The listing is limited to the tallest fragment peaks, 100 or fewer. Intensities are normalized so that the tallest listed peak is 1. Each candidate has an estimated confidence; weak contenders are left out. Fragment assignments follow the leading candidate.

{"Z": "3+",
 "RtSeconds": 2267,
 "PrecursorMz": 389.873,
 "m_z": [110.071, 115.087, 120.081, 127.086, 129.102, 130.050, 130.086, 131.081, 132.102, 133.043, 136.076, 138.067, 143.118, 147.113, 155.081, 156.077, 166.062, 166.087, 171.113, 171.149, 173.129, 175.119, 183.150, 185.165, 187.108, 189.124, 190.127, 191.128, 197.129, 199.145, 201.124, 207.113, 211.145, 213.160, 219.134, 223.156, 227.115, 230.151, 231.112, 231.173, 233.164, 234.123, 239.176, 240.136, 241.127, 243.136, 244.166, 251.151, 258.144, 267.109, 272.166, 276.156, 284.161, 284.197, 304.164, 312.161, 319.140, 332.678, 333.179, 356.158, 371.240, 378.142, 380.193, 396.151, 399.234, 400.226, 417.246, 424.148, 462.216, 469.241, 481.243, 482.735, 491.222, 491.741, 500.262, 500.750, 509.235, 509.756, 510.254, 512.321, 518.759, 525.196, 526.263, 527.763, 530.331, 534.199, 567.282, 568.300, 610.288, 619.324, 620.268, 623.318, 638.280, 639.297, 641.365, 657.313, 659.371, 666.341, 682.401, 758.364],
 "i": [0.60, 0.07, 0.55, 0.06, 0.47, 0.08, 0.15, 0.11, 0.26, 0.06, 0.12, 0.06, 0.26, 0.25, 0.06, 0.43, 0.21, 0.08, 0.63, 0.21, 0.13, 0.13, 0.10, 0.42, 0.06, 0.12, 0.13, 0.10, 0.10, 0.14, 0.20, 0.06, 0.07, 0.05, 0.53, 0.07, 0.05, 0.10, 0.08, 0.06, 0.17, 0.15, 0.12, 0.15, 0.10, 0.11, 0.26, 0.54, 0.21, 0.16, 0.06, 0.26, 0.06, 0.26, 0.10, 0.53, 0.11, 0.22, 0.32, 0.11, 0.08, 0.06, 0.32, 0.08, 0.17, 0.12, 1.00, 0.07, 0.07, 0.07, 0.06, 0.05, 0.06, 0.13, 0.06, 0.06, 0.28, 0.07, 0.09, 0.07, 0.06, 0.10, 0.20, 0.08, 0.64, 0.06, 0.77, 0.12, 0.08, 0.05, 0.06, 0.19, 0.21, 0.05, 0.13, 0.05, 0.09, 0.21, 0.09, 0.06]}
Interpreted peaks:
mz,ion
132.10,y1
417.25,y3
530.33,y4
659.37,y5
527.76,y8²⁺
251.15,b2
380.19,b3
509.24,b4
638.28,b5
518.76,b8²⁺
243.14,y2-H2O
399.23,y3-H2O
512.32,y4-H2O
641.37,y5-H2O
491.22,b4-H2O
620.27,b5-H2O
509.76,b8-H2O²⁺
223.16,a2
481.24,a4
610.29,a5
378.14,int(HEE-H2O)
396.15,int(HEE)
525.20,int(HEEE)
110.07,H immonium
ID: IHEEEIREL
Reliability: 99%
Modifications: none
Elemental formula: C50H82N14O18
Theoretical neutral mass: 1166.5932 Da
Explained intensity: 29%
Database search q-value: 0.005
Stretches of unproven order: R7-E8

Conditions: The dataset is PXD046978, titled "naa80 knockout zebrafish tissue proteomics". Biological source: Danio rerio. Experimental condition: material: gut; genotype: wild type. Proteins were digested with trypsin. Which instrument and fragmentation? Orbitrap Exploris 480 and HCD.